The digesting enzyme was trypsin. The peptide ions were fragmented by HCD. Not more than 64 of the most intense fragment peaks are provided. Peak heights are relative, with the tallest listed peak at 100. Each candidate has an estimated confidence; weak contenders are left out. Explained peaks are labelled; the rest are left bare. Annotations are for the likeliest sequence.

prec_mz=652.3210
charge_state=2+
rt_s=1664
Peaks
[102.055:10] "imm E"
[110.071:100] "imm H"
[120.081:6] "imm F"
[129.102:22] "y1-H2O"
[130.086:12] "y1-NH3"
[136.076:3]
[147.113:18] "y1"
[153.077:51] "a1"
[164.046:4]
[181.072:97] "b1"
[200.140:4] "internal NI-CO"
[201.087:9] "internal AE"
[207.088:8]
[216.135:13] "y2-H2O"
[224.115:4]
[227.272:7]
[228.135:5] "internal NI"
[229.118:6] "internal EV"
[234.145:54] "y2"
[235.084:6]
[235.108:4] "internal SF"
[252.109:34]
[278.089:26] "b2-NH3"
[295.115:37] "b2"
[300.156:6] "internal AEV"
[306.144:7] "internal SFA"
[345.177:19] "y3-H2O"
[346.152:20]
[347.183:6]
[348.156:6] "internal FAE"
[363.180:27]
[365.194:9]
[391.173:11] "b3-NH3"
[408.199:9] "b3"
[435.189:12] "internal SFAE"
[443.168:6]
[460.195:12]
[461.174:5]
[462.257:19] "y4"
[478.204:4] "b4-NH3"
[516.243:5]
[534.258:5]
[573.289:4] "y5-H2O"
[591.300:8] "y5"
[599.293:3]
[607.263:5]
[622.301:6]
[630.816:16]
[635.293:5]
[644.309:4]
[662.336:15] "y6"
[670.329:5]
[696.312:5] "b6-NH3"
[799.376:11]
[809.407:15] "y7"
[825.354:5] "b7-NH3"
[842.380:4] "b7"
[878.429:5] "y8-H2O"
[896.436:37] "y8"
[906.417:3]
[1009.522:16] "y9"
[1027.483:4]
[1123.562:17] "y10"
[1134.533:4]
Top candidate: (carb)-HNISFAEVESK
Probability: 90%
PTMs: carbamylation on the N-terminus | Formula: C56H86N16O20 | Intensity explained: 75% | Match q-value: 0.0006 | Order not fixed by the main ion series: V8-E9